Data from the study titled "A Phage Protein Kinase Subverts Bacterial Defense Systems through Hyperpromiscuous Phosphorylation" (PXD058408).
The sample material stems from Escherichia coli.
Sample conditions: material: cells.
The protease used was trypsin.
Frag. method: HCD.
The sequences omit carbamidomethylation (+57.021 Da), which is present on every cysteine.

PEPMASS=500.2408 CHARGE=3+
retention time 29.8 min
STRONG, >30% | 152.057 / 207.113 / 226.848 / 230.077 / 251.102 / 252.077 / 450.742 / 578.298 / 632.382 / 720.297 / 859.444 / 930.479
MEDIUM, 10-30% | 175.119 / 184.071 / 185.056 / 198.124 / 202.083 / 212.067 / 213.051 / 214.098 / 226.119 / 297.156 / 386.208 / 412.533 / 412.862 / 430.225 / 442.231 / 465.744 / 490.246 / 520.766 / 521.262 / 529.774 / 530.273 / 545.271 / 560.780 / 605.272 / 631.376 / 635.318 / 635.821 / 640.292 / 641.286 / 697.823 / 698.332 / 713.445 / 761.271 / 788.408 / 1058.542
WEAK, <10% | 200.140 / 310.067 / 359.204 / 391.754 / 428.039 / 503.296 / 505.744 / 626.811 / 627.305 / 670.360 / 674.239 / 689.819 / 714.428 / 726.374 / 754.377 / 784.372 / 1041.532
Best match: NDNPQAASRPWDK [almost certain]
Modifications: none
Theoretical neutral mass: 1497.6961 Da
Precursor mass error: +3.0 ppm
Explained intensity: 33%
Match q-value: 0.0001
Protein: 3-oxoacyl-[acyl-carrier-protein] synthase 2 (fabF, P0AAI7)
Protein positions: 213-225
Neutral mass: 1497.701 Da
Order not shown by the fragments: N1-D2, S8-R9, P10-K13
Ions assigned:
| m/z | ion |
|---|---|
| 202.08 | a2+ |
| 212.07 | b2-H2O+ |
| 213.05 | b2-NH3+ |
| 230.08 | b2+ |
| 297.16 | internal PQA |
| 430.23 | y7++ |
| 465.74 | y8++ |
| 520.77 | y9-H2O++ |
| 521.26 | y9-NH3++ |
| 529.77 | y9++ |
| 530.27 | y9++ isotope |
| 545.27 | y4+ |
| 578.30 | y10++ |
| 626.81 | y11-NH3++ |
| 635.32 | y11++ |
| 635.82 | y11++ isotope |
| 788.41 | y6+ |
| 859.44 | y7+ |
| 930.48 | y8+ |
| 1058.54 | y9+ |